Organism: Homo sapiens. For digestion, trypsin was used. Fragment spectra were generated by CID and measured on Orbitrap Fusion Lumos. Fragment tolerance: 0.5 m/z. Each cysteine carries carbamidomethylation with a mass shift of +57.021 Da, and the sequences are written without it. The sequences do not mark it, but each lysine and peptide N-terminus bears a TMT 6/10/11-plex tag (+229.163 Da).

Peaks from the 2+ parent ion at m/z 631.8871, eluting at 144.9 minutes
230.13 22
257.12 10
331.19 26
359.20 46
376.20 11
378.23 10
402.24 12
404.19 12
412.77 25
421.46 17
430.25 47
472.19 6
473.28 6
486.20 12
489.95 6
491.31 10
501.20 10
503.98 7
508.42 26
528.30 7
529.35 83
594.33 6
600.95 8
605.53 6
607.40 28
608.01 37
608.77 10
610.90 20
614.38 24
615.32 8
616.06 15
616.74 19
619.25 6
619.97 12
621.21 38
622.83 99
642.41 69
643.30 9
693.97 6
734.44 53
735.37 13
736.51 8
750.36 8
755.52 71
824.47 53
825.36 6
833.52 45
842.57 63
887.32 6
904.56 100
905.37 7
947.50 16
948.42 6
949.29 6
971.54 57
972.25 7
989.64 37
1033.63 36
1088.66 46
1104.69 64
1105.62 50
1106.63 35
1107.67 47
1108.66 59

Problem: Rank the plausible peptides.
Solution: EAVILSFVR (99%)

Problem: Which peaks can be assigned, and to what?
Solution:
  421.46 y3 +FVR
  508.42 y4 +S
  621.21 y5 +L
  734.44 y6 +I
  833.52 y7 +V
  904.56 y8 +A
  359.20 b1 +E
  430.25 b2 +A
  529.35 b3 +V
  642.41 b4 +I
  755.52 b5 +L
  842.57 b6 +S
  989.64 b7 +F
  1088.66 b8 +V
  257.12 y2-NH3
  404.19 y3-NH3
  491.31 y4-NH3
  824.47 b6-H2O
  971.54 b7-H2O
  331.19 a1
  402.24 a2
  501.20 a3
  614.38 a4
  622.83 precursor-H2O 2+
  643.30 b4 isotope
  735.37 y6 isotope
  825.36 b6-H2O isotope
  905.37 y8 isotope

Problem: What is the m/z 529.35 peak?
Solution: Ion b3 is the peak at m/z 529.35: the first 3 residues (EAV), charge 1+.

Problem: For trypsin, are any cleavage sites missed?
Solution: Missed cleavages: none.

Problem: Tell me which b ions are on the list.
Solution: b1, b2, b3, b4, b5, b6, b7 and b8.

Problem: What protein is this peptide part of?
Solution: DNA-binding protein SMUBP-2 (IGHMBP2, P38935), residues 573 to 581.